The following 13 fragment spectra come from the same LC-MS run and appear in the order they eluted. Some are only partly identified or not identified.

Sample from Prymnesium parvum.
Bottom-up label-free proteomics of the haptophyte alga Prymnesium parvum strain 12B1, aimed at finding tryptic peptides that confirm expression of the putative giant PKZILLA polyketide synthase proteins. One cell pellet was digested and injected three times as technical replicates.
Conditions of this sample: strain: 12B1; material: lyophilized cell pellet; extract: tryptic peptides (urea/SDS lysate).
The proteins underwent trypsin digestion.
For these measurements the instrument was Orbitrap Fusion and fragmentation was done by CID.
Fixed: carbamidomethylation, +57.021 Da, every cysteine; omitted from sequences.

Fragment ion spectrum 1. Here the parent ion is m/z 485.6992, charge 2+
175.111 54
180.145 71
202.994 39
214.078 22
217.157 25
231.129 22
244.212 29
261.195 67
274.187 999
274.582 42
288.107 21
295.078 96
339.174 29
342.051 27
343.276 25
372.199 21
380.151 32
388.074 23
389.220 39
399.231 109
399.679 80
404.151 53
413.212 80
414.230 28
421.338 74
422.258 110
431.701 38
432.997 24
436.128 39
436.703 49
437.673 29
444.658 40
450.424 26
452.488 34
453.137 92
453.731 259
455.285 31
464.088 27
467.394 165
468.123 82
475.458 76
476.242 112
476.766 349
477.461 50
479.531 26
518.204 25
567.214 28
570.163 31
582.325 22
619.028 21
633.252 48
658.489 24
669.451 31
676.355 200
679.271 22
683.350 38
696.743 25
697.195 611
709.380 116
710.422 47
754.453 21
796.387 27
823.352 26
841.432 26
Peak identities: 175.111: y1, 274.187: y2, 295.078: b2, 372.199: y3-NH3, 389.220: y3, 453.137: b4, 697.195: b6, 823.352: y7
Candidate: M(ox)M(ox)GTEDVR
Reliability: high
Share of listed intensity explained: 38%
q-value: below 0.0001
Protein match: 60S ribosomal protein L31 (AB1Y20_016832, A0AB34I946)
Position in protein: 52-59
Organism: Prymnesium parvum
Precursor neutral mass: 969.384 Da
Stretches of unproven order: G3-T4

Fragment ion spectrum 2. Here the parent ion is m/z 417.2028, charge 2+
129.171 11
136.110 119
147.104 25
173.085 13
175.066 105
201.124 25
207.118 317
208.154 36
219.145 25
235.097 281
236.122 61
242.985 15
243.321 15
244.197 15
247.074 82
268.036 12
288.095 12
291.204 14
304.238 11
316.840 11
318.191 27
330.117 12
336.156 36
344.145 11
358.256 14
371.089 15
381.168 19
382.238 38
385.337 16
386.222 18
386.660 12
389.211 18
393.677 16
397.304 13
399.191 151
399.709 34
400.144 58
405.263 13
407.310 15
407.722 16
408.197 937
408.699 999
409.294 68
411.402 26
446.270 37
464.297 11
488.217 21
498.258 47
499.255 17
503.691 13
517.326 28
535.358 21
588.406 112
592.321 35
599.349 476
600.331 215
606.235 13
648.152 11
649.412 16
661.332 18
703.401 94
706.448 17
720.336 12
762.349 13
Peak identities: none
Candidate: no peptide assigned
Precursor neutral mass: 832.391 Da

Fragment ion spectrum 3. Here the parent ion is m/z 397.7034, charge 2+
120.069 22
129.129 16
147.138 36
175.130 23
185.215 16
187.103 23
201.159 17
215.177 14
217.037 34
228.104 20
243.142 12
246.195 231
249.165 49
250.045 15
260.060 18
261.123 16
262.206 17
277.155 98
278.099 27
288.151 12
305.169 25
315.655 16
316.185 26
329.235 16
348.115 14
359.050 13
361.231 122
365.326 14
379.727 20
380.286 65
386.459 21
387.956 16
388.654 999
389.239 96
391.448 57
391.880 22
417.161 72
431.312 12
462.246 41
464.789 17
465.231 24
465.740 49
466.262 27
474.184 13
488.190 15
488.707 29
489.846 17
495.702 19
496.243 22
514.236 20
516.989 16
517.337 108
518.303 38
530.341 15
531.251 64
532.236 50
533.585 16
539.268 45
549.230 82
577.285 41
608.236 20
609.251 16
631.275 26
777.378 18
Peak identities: 305.169: y5(2+), 417.161: b4-NH3, 462.246: y4, 549.230: b5, 631.275: b6-NH3
Candidate: QGFTDVK
Reliability: fairly high
Share of listed intensity explained: 8%
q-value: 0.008
Protein match: Inositol 1,4,5-trisphosphate receptor (AB1Y20_010572, A0AB34IS99)
Position in protein: 2106-2112
Organism: Prymnesium parvum
Precursor neutral mass: 793.392 Da
Stretches of unproven order: Q1-G2, T4-D5, V6-K7

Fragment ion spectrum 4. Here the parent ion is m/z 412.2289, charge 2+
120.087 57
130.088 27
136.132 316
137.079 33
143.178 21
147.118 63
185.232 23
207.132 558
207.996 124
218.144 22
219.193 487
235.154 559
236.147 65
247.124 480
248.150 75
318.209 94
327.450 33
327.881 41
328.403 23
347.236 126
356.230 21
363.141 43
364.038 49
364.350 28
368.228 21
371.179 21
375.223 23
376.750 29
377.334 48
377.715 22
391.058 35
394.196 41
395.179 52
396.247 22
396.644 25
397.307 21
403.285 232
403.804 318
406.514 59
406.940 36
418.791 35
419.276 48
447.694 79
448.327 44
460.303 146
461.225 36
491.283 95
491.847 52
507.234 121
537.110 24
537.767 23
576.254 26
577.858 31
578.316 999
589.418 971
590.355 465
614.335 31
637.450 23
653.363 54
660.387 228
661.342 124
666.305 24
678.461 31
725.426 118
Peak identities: 130.088: y1-NH3, 147.118: y1, 347.236: y3, 460.303: y4, 660.387: y6
Candidate: YAEIVTK
Reliability: fairly high
Share of listed intensity explained: 7%
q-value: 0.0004
Protein match: Nicotinamide phosphoribosyltransferase (AB1Y20_014084, A0AB34IIR9)
Position in protein: 734-740
Organism: Prymnesium parvum
Precursor neutral mass: 822.443 Da
Stretches of unproven order: A2-E3, V5-T6

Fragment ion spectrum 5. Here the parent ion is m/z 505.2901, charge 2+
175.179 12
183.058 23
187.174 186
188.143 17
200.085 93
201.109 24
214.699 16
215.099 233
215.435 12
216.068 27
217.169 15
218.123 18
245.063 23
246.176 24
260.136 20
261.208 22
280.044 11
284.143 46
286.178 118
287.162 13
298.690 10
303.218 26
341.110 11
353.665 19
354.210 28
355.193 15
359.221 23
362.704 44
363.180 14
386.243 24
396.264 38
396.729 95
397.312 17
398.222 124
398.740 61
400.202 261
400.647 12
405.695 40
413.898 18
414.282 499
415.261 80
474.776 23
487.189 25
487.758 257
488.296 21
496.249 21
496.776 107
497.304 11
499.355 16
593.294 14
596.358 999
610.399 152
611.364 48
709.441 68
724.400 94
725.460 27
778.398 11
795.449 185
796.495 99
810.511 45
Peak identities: 286.178: b3, 298.690: y5(2+), 362.704: y6(2+), 398.222: y7(2+), 496.776: parent-NH3(2+), 596.358: y5, 724.400: y6, 778.398: y7-NH3, 795.449: y7
Candidate: TLAQPVPQR
Reliability: fairly high
Share of listed intensity explained: 36%
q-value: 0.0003
Protein match: DJ-1/PfpI domain-containing protein (AB1Y20_009206, A0AB34K010)
Position in protein: 518-526
Organism: Prymnesium parvum
Precursor neutral mass: 1008.566 Da
Stretches of unproven order: T1-L2, P5-R9

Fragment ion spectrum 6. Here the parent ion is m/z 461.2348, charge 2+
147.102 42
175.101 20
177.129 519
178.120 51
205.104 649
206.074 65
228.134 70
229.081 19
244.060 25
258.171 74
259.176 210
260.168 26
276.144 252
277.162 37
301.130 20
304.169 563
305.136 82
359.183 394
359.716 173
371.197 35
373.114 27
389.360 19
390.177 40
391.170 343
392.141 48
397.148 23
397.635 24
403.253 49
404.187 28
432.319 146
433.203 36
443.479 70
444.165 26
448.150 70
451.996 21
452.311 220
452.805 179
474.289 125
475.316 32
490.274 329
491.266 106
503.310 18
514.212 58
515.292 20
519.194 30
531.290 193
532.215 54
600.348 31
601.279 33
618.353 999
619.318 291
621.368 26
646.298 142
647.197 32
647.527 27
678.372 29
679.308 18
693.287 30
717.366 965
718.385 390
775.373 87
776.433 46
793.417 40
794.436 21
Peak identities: 205.104: b2, 276.144: y2, 301.130: y5-NH3(2+), 304.169: b3, 359.183: y6(2+), 391.170: y3, 531.290: b5, 601.279: y5-NH3, 646.298: b6, 717.366: y6, 775.373: b7
Candidate: GFVQVDEK
Reliability: fairly high
Share of listed intensity explained: 41%
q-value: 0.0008
Protein match: Dihydrolipoyl dehydrogenase (AB1Y20_010686, A0AB34IQE0)
Position in protein: 334-341
Organism: Prymnesium parvum
Precursor neutral mass: 920.455 Da
Stretches of unproven order: G1-F2, Q4-V5

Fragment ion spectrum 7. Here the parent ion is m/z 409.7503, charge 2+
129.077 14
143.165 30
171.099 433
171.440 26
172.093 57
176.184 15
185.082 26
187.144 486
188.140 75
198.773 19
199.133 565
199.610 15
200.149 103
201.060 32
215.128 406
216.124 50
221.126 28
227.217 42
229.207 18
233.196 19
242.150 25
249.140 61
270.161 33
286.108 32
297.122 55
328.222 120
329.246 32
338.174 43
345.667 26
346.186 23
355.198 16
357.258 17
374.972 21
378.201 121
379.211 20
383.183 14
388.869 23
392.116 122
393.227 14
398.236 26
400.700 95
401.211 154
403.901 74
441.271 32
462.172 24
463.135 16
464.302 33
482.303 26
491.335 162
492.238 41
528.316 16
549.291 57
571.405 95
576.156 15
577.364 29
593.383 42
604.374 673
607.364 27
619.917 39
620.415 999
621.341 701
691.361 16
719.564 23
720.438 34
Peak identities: 187.144: a2, 328.222: b3, 378.201: y4, 379.211: y4 iso1, 604.374: y6
Candidate: TLLLSSGK
Reliability: fairly high
Share of listed intensity explained: 21%
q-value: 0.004
Protein match: Membrane insertase YidC/Oxa/ALB C-terminal domain-containing protein (AB1Y20_016963, A0AB34IDV9)
Position in protein: 326-333
Organism: Prymnesium parvum
Precursor neutral mass: 817.486 Da
Stretches of unproven order: T1-L2, S5-K8

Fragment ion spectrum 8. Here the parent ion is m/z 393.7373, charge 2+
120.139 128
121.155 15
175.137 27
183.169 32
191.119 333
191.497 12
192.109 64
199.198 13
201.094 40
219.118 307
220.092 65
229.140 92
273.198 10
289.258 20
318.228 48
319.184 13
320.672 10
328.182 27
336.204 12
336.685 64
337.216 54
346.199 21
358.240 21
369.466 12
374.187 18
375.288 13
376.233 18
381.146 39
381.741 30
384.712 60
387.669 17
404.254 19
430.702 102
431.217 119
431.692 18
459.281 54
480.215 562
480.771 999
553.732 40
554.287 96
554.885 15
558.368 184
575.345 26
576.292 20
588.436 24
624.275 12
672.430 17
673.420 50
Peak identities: 328.182: b3, 346.199: y3, 459.281: y4, 558.368: y5
Candidate: LDVLQAK
Reliability: fairly high
Share of listed intensity explained: 7%
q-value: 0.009
Protein match: asparagine--tRNA ligase (AB1Y20_013079, A0AB34IL48)
Position in protein: 443-449
Organism: Prymnesium parvum
Precursor neutral mass: 785.460 Da
Stretches of unproven order: L1-D2, Q5-K7

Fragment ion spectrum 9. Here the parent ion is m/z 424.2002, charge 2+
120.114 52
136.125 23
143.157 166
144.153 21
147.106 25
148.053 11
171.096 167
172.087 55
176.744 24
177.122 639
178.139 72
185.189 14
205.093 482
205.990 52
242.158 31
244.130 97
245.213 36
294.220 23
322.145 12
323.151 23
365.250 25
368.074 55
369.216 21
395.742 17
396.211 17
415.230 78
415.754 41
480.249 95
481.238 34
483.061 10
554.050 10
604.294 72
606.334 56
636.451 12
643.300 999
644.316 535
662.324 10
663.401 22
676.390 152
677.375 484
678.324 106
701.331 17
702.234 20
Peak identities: 205.093: b2, 480.249: y4, 643.300: y5
Candidate: GFYDAFK
Reliability: fairly high
Share of listed intensity explained: 32%
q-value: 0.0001
Protein match: CHCH domain-containing protein (AB1Y20_008365, A0AB34IUC2)
Position in protein: 123-129
Organism: Prymnesium parvum
Precursor neutral mass: 846.386 Da
Stretches of unproven order: G1-F2, D4-K7

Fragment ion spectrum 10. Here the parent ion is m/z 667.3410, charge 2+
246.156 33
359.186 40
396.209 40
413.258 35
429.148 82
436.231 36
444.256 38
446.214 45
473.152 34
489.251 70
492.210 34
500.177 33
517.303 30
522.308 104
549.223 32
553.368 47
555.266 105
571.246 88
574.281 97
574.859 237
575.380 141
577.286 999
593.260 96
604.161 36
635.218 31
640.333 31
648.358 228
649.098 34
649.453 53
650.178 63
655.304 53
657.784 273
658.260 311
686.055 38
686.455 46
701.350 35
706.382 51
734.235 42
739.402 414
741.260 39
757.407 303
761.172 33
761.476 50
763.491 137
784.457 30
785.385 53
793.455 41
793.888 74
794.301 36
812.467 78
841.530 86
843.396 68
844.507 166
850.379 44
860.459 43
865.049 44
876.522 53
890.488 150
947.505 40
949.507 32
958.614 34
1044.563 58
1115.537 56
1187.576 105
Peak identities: 444.256: b5, 555.266: b6-H2O, 574.281: y10(2+), 577.286: y4, 739.402: b8-H2O, 757.407: b8, 1187.576: b11
Candidate: SVTGVELAPWM(ox)K
Reliability: fairly high
Share of listed intensity explained: 34%
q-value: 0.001
Protein match: Fibronectin type-III domain-containing protein (AB1Y20_021569, A0AB34JLW6)
Position in protein: 80-91
Organism: Prymnesium parvum
Precursor neutral mass: 1332.667 Da
Stretches of unproven order: S1-V2, T3-V5, E6-A8, P9-M11

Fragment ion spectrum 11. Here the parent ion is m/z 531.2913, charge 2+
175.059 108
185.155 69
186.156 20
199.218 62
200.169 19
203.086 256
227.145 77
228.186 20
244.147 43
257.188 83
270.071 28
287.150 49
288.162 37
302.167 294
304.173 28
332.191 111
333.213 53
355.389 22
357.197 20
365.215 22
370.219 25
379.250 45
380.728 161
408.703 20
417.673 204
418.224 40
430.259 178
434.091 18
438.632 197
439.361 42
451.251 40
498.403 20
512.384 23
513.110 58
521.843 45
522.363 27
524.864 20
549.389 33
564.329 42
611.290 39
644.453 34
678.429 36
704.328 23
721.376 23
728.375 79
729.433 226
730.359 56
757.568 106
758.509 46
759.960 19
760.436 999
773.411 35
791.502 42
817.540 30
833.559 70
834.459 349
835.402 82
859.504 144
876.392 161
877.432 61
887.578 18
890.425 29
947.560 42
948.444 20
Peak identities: 203.086: b2, 302.167: b3, 304.173: y2, 332.191: y5(2+), 380.728: y6(2+), 430.259: y7(2+), 451.251: y3, 564.329: y4, 760.436: y6, 859.504: y7
Candidate: AMVPVLFER
Reliability: high
Share of listed intensity explained: 41%
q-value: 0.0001
Protein match: Importin N-terminal domain-containing protein (AB1Y20_006547, A0AB34J0Z6)
Position in protein: 576-584
Organism: Prymnesium parvum
Precursor neutral mass: 1060.568 Da
Stretches of unproven order: A1-M2, E8-R9

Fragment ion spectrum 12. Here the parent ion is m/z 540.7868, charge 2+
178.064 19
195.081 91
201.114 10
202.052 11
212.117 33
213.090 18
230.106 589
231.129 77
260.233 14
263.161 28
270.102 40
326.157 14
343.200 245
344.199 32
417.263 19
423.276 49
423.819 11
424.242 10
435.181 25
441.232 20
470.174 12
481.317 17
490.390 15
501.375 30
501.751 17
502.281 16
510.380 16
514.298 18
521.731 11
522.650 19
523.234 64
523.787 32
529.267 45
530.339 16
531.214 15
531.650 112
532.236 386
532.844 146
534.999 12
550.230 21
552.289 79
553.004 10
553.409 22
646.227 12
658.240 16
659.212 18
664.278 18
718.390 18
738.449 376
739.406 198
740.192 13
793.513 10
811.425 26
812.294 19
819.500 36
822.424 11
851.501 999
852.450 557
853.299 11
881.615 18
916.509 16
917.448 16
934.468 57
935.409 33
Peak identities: 213.090: b2-NH3, 230.106: b2, 326.157: b3-NH3, 343.200: b3, 344.199: b3 iso1, 423.276: y3, 529.267: b4, 552.289: y4, 917.448: b7-NH3, 934.468: b7
Candidate: TQLWEYLK
Reliability: high
Share of listed intensity explained: 23%
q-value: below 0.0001
Protein match: Nop domain-containing protein (AB1Y20_007732, A0AB34IZR4)
Position in protein: 271-278
Organism: Prymnesium parvum
Precursor neutral mass: 1079.559 Da
Stretches of unproven order: T1-Q2, Y6-L7

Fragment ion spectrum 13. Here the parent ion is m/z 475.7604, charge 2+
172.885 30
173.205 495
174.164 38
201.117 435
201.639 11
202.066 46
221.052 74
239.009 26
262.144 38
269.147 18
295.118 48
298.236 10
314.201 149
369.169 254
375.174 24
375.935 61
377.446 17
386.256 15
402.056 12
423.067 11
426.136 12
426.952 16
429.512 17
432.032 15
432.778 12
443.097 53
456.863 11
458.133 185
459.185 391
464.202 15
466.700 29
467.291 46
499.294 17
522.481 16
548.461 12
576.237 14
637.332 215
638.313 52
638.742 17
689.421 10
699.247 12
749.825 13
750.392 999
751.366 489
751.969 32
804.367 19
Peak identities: 201.117: b2, 262.144: y2, 314.201: b3, 637.332: y5, 750.392: y6
Candidate: SLIDFLDK
Reliability: fairly high
Share of listed intensity explained: 41%
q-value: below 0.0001
Protein match: Annexin (AB1Y20_001796, A0AB34KEK0)
Position in protein: 205-212
Organism: Prymnesium parvum
Precursor neutral mass: 949.506 Da
Stretches of unproven order: S1-L2, D4-L6, D7-K8